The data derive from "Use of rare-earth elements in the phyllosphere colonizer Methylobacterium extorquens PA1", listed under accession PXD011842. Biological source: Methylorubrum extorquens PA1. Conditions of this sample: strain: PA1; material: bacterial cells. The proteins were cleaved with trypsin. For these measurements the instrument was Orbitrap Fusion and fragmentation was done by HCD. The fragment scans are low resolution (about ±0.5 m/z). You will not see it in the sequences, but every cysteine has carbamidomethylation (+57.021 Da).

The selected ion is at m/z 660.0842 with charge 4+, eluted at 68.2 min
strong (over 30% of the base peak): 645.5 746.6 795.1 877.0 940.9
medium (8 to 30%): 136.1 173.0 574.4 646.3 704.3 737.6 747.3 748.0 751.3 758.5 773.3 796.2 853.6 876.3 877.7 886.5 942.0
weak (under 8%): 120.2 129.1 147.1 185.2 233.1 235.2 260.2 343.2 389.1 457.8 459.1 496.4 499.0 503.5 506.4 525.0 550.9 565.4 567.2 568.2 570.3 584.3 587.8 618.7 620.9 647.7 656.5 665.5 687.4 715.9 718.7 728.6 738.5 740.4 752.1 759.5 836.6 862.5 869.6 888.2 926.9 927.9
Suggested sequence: GYLEDRRPNSMGDPYQIASQVLK
Estimated confidence: 99%
Next best: none
Modifications: none
Chemical formula: C114H181N33O37S
Monoisotopic mass: 2636.3017 Da
Mass error: +2.3 ppm
Bond coverage: 8 of 22
Residues whose order the peaks leave open: G1-D13, S19-V21
Fragment assignments: [(746.6, "b13²⁺"), (795.1, "b14²⁺"), (940.9, "b16²⁺"), (645.5, "y6"), (758.5, "y7"), (136.1, "imm(Y)"), (876.3, "b15²⁺"), (737.6, "b13-H2O²⁺"), (574.4, "y5"), (886.5, "y8"), (646.3, "y6 iso1"), (759.5, "y7 iso1"), (147.1, "y1"), (260.2, "y2")]